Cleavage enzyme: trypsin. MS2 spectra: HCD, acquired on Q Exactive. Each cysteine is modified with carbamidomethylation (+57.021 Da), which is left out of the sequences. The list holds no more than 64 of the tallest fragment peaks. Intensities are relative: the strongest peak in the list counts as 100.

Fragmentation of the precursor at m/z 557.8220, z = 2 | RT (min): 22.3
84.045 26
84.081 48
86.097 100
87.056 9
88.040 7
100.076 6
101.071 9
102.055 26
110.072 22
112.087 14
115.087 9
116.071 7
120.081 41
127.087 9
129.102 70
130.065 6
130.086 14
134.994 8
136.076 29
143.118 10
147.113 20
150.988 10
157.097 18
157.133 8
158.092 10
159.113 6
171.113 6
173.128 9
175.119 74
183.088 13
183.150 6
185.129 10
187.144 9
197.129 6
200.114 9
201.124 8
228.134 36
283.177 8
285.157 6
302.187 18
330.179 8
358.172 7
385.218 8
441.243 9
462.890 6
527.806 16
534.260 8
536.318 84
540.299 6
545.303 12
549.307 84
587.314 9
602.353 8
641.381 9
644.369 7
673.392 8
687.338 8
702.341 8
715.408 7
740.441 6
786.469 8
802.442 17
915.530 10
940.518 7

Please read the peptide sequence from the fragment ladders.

At charge 2+, a precursor m/z of 557.8220 gives a neutral mass of 1113.629 Da.

y ladder, starting at 19.018 for water plus a proton, read from the C-terminus:
y1 175.119: +156.101 = R
y? 545.303: +370.184 = unidentified residues
y? 644.369: +99.066 = V
y? 715.408: +71.039 = A
y? 802.442: +87.034 = S
y? 915.530: +113.088 = L/I
What remains between the final y ion and the whole peptide (MH+)? 199.11 = a gap consistent with A + Q

The b-ion series, read from the N-terminus, with a start of 1.007 (one proton):
b? 200.114: +199.107 = a gap consistent with A + Q
b? 740.441: +540.327 = unidentified residues
b? 940.518: +200.077 = a gap consistent with A + E
From the final b ion to the whole peptide (MH+ minus water): 156.11 = R

b 740.441 plus y 545.303 differs from the neutral mass plus two protons by 170.10 = a gap consistent with A + V, or G + L/I

Result: [gap 199.107]LSAV[gap 170.10][gap 200.077]R, incomplete where a mass is shown. Leu and Ile weigh the same, so both are written L.

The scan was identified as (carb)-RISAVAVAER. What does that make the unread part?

(carb)-R accounts for the 199.107 gap (calc. 199.107).
AV accounts for the 170.10 gap (calc. 170.106).
AE accounts for the 200.077 gap (calc. 200.080).
The peptide's calculated mass is 1113.625 Da.

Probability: 85%
Peak annotations: Imm-L/I (86.097); parent-NH3 2+ (549.307); y1 (175.119); Imm-E (102.055); Imm-E-H2O (84.045); y8 (802.442); Imm-R-NH3 (112.087); y5 (545.303); y9 (915.530); y1-NH3 (158.092); b1 (200.114); y7 (715.408); y3-NH3 (358.172); b9 (940.518); y6 (644.369); b7 (740.441)